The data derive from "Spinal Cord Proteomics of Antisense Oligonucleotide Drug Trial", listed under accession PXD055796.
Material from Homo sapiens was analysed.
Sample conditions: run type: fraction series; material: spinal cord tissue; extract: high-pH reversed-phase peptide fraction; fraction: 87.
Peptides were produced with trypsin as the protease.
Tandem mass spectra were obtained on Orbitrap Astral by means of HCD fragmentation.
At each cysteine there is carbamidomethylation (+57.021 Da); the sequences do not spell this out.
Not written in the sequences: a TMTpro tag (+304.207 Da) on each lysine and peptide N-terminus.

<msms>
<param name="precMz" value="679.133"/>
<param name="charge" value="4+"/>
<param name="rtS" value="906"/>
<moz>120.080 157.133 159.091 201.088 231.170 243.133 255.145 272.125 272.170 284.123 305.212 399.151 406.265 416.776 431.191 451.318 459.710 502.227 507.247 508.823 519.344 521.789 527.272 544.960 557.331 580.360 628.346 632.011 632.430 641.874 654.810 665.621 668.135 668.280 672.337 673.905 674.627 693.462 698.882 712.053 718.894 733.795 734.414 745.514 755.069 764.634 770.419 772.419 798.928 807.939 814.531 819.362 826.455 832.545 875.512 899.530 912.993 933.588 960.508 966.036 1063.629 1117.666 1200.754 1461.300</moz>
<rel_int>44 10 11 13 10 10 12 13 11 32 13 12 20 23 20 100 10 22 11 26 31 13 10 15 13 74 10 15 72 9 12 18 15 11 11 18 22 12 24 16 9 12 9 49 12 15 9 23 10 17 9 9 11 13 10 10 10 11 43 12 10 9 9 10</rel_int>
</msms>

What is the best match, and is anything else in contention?
TILLSTTDPADFAVAEALEK
Estimated probability: 99%
Other candidates: none found

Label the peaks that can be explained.
120.08 = Imm-F, 201.09 = int. AE, 243.13 = int. LE, 272.13 = int. AEA, 284.12 = int. DPA, 305.21 = whole tag, 399.15 = int. DPAD, 406.27 = b1, 431.19 = int. PADF, 451.32 = y1, 502.23 = int. PADFA, 519.34 = b2, 580.36 = y2, 632.43 = b3, 674.63 = prec-H2O 4+, 698.88 = y10 2+, 734.41 = y11 2+, 745.51 = b4, 814.53 = b5-H2O, 832.55 = b5, 875.51 = y5-H2O, 933.59 = b6, 1063.63 = y7

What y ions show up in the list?
y1, y2, y7, y10 and y11.